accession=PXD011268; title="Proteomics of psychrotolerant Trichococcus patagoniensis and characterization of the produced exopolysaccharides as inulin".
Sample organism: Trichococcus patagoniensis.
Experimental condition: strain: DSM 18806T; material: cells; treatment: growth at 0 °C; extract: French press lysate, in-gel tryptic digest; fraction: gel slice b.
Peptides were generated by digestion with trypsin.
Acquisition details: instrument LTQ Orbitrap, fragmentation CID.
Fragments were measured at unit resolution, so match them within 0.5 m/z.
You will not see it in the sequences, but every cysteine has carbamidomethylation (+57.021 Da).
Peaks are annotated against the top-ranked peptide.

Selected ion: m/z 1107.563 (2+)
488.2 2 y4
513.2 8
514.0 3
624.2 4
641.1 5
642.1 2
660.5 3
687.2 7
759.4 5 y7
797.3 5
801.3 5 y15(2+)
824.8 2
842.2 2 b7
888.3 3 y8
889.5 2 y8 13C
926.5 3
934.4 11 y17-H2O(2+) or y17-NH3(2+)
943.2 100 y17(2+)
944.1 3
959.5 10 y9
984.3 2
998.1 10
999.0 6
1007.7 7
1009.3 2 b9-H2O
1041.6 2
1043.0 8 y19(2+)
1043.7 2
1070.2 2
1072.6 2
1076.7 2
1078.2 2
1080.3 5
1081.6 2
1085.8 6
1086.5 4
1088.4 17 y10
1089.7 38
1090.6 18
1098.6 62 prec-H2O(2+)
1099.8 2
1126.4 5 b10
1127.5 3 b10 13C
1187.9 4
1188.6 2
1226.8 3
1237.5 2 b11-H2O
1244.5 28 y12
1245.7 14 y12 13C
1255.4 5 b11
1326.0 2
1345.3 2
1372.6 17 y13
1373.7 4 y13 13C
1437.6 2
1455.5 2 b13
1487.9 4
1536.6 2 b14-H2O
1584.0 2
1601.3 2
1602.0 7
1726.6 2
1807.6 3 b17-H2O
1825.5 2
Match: EAEPWNDKGVEAEVTAVLTR (almost certain, 99%)
Modifications: none
Bond coverage: 10 of 19
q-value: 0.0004
From protein: Ribonuclease R (rnr, A0A2T5IN73)